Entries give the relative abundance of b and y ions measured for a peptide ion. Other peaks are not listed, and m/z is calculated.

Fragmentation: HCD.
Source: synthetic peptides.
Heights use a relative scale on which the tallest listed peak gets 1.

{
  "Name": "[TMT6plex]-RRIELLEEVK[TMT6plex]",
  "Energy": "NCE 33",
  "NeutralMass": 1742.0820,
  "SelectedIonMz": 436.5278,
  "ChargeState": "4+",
  "peakList": [[238.176, 0.020, "y2 2+"], [262.171, 0.120, "b4 3+"], [299.866, 0.070, "b5 3+"], [328.232, 0.100, "b3 2+"], [337.561, 0.070, "b6 3+"], [376.276, 1.000, "y1"], [380.575, 0.210, "b7 3+"], [392.753, 0.140, "b4 2+"], [423.589, 0.170, "b8 3+"], [449.295, 0.110, "b5 2+"], [475.344, 0.250, "y2"], [505.837, 0.170, "b6 2+"], [570.359, 0.480, "b7 2+"], [604.387, 0.090, "y3"], [634.880, 0.550, "b8 2+"], [733.429, 0.010, "y4"]]
}

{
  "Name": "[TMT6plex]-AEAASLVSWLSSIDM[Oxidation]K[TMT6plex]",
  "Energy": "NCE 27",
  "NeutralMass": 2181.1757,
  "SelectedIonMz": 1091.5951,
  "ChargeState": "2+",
  "peakList": [[376.276, 0.250, "y1"], [430.250, 0.500, "b2"], [501.287, 0.250, "b3"], [523.311, 1.000, "y2"], [572.324, 0.500, "b4"], [638.338, 0.250, "y3"], [659.356, 0.500, "b5"], [772.440, 0.750, "b6"], [871.509, 1.000, "b7"], [925.486, 0.500, "y6"], [958.541, 0.500, "b8"], [1038.570, 0.250, "y7"], [1257.704, 0.250, "b10"], [1311.682, 0.250, "y9"]]
}

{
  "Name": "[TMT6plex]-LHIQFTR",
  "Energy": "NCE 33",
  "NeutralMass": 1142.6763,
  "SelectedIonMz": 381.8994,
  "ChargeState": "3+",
  "peakList": [[175.119, 0.410, "y1"], [240.660, 0.690, "b2 2+"], [276.167, 0.160, "y2"], [297.202, 0.050, "b3 2+"], [332.692, 0.020, "y5 2+"], [343.254, 1.000, "b1"], [361.232, 0.110, "b4 2+"], [401.222, 0.060, "y6 2+"], [423.235, 0.450, "y3"], [480.313, 0.930, "b2"], [551.294, 0.540, "y4"], [593.397, 0.070, "b3"], [664.378, 0.120, "y5"]]
}

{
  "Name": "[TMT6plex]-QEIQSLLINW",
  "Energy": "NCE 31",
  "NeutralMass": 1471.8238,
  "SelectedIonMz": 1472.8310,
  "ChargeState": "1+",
  "peakList": [[319.140, 0.030, "y2"], [358.229, 0.090, "b1"], [487.271, 0.280, "b2"], [600.355, 0.250, "b3"], [728.414, 0.420, "b4"], [815.446, 0.510, "b5"], [928.530, 0.670, "b6"], [1041.614, 1.000, "b7"], [1154.698, 0.390, "b8"], [1268.741, 0.170, "b9"]]
}

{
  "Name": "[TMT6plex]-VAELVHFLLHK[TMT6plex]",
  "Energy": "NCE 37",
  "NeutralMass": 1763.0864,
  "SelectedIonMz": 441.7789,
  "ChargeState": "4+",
  "peakList": [[257.171, 0.400, "y2 2+"], [313.713, 0.110, "y3 2+"], [329.239, 0.150, "b1"], [341.882, 0.200, "y6 3+"], [370.255, 0.050, "y4 2+"], [374.904, 0.020, "y7 3+"], [376.276, 0.740, "y1"], [400.276, 0.280, "b2"], [439.768, 0.500, "b6 2+"], [443.789, 0.170, "y5 2+"], [512.319, 0.260, "y6 2+"], [513.335, 0.550, "y2"], [529.318, 1.000, "b3"], [561.853, 0.030, "y7 2+"], [569.845, 0.080, "b8 2+"], [618.395, 0.010, "y8 2+"], [626.419, 0.220, "y3"], [642.402, 0.490, "b4"], [718.435, 0.010, "y10 2+"], [739.503, 0.190, "y4"], [741.471, 0.320, "b5"], [878.530, 0.010, "b6"], [886.571, 0.070, "y5"]]
}

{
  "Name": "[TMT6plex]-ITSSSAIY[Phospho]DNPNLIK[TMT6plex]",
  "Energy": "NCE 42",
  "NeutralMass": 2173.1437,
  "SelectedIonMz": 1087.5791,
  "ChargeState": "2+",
  "peakList": [[343.254, 0.740, "b1"], [376.276, 1.000, "y1"], [444.302, 0.330, "b2"], [489.360, 0.410, "y2"], [531.334, 0.250, "b3"], [602.444, 0.180, "y3"], [618.366, 0.250, "b4"], [705.398, 0.390, "b5"], [716.487, 0.050, "y4"], [776.435, 0.520, "b6"], [813.540, 0.370, "y5"], [889.519, 0.250, "b7"], [927.582, 0.100, "y6"], [1042.609, 0.030, "y7"], [1132.549, 0.040, "b8"], [1247.576, 0.090, "b9"], [1361.619, 0.070, "b10"]]
}

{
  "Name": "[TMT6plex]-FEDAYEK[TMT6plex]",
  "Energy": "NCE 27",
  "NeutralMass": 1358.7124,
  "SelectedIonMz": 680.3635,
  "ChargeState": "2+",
  "peakList": [[376.276, 0.350, "y1"], [377.239, 0.200, "b1"], [505.318, 0.120, "y2"], [506.281, 0.230, "b2"], [621.308, 1.000, "b3"], [668.382, 0.140, "y3"], [692.345, 0.140, "b4"], [739.419, 0.820, "y4"], [854.446, 0.160, "y5"], [855.409, 0.090, "b5"], [983.488, 0.130, "y6"], [984.451, 0.140, "b6"]]
}

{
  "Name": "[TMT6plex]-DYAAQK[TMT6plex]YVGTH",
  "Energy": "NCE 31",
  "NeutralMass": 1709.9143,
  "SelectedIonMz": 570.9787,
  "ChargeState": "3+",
  "peakList": [[156.077, 1.000, "y1"], [257.124, 0.150, "y2"], [314.146, 0.310, "y3"], [345.197, 0.090, "b1"], [413.214, 0.080, "y4"], [467.271, 0.020, "y6 2+"], [508.260, 0.050, "b2"], [566.819, 0.030, "y8 2+"], [568.329, 0.550, "b6 2+"], [576.278, 0.050, "y5"], [579.298, 0.120, "b3"], [649.861, 0.490, "b7 2+"], [699.395, 0.460, "b8 2+"], [727.906, 0.370, "b9 2+"], [778.430, 0.600, "b10 2+"], [933.536, 0.020, "y6"]]
}

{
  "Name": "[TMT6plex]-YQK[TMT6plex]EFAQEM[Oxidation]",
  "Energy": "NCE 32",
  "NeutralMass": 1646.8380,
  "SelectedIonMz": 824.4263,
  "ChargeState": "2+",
  "peakList": [[166.053, 0.080, "y1"], [295.096, 0.040, "y2"], [393.234, 0.140, "b1"], [423.154, 0.020, "y3"], [494.192, 0.010, "y4"], [504.300, 0.340, "b4 2+"], [521.292, 0.100, "b2"], [577.834, 0.450, "b5 2+"], [613.353, 0.540, "b6 2+"], [677.382, 1.000, "b7 2+"], [741.903, 0.990, "b8 2+"], [878.550, 0.030, "b3"], [1007.593, 0.090, "b4"], [1127.560, 0.020, "y7"], [1154.661, 0.090, "b5"], [1225.698, 0.100, "b6"], [1255.619, 0.020, "y8"], [1353.757, 0.060, "b7"], [1482.799, 0.020, "b8"]]
}

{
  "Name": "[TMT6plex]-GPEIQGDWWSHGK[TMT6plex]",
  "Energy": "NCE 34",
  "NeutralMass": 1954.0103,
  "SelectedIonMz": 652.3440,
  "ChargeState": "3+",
  "peakList": [[285.682, 0.630, "y3 2+"], [287.192, 0.060, "b1"], [329.198, 0.330, "y4 2+"], [376.276, 0.160, "y1"], [422.237, 0.200, "y5 2+"], [433.297, 1.000, "y2"], [513.287, 0.260, "b3"], [515.277, 0.270, "y6 2+"], [570.356, 0.540, "y3"], [601.301, 0.030, "y8 2+"], [626.371, 0.240, "b4"], [657.388, 0.810, "y4"], [721.873, 0.030, "y10 2+"], [754.430, 0.160, "b5"], [761.867, 0.020, "b11 2+"], [811.451, 0.060, "b6"], [834.920, 0.050, "y12 2+"], [843.467, 0.160, "y5"], [926.478, 0.730, "b7"], [1112.557, 0.250, "b8"], [1201.595, 0.030, "y8"], [1298.637, 0.030, "b9"], [1385.669, 0.030, "b10"]]
}

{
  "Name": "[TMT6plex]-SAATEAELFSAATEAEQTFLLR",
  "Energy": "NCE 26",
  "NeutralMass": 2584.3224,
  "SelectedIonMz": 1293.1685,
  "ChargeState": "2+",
  "peakList": [[175.119, 0.500, "y1"], [689.367, 1.000, "b5"], [760.404, 0.500, "b6"], [889.446, 1.000, "b7"], [1002.531, 1.000, "b8"], [1149.599, 0.500, "b9"]]
}

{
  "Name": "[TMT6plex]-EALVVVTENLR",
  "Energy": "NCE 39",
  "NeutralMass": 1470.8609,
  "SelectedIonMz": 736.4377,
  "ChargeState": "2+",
  "peakList": [[175.119, 0.760, "y1"], [288.203, 0.100, "y2"], [359.213, 0.670, "b1"], [402.246, 0.510, "y3"], [430.250, 0.640, "b2"], [531.289, 0.050, "y4"], [543.334, 0.770, "b3"], [632.336, 0.140, "y5"], [642.402, 1.000, "b4"], [731.405, 0.240, "y6"], [741.471, 0.860, "b5"], [830.473, 0.330, "y7"], [840.539, 0.340, "b6"], [929.541, 0.300, "y8"], [941.587, 0.080, "b7"], [1042.625, 0.170, "y9"], [1070.630, 0.060, "b8"], [1113.663, 0.290, "y10"], [1184.672, 0.050, "b9"], [1297.756, 0.050, "b10"]]
}

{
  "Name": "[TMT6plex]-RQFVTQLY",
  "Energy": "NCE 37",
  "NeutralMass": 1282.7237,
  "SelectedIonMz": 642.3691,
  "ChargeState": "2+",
  "peakList": [[182.081, 0.190, "y1"], [295.165, 0.120, "y2"], [380.737, 0.100, "b4 2+"], [386.271, 0.090, "b1"], [431.261, 0.230, "b5 2+"], [495.290, 1.000, "b6 2+"], [551.832, 0.180, "b7 2+"], [661.398, 0.080, "b3"], [760.467, 0.130, "b4"], [861.514, 0.230, "b5"], [989.573, 0.460, "b6"]]
}

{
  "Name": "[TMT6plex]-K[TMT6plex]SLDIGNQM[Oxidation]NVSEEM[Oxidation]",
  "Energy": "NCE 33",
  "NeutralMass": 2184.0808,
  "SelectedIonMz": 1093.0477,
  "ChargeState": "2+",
  "peakList": [[166.053, 0.250, "y1"], [295.096, 0.210, "y2"], [511.170, 0.160, "y4"], [587.428, 0.260, "b1"], [593.863, 0.200, "b7 2+"], [610.239, 0.040, "y5"], [657.893, 0.390, "b8 2+"], [674.460, 0.110, "b2"], [731.410, 0.370, "b9 2+"], [787.544, 0.140, "b3"], [788.432, 0.890, "b10 2+"], [837.966, 0.730, "b11 2+"], [881.482, 0.220, "b12 2+"], [902.571, 1.000, "b4"], [946.003, 0.240, "b13 2+"], [1010.525, 0.230, "b14 2+"], [1015.655, 0.280, "b5"], [1072.677, 0.130, "b6"], [1186.720, 0.250, "b7"], [1314.778, 0.210, "b8"], [1461.814, 0.060, "b9"], [1575.856, 0.040, "b10"]]
}